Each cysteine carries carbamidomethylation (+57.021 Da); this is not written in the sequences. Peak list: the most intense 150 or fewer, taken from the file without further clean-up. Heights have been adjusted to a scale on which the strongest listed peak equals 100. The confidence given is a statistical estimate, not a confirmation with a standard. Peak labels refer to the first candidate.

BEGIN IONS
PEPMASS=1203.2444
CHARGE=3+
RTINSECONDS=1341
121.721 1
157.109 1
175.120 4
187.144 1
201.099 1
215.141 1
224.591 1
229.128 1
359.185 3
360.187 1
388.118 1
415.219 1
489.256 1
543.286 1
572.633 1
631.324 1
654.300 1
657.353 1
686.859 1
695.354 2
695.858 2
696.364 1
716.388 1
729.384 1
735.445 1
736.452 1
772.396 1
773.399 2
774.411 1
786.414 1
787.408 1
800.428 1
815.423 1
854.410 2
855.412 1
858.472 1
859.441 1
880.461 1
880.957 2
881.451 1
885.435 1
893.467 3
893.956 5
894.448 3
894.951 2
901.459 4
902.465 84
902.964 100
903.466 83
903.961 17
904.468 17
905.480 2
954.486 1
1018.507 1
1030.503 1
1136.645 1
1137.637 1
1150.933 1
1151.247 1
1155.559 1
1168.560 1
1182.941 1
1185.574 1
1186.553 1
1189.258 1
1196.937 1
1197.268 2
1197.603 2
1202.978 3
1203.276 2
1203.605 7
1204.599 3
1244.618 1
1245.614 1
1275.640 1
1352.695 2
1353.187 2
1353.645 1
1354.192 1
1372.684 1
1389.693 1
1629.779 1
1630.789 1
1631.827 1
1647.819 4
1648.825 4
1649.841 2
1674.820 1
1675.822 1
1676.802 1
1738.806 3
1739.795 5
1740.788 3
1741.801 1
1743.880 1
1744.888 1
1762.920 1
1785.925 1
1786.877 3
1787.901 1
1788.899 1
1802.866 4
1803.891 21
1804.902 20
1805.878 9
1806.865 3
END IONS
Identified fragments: nothing assigned
Proposed peptides: unidentified
Neutral mass: 3606.711 Da

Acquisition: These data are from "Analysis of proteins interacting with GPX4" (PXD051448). The sample was prepared from Homo sapiens. The digestion used trypsin. The spectra come from LTQ Orbitrap, and fragmentation was by HCD.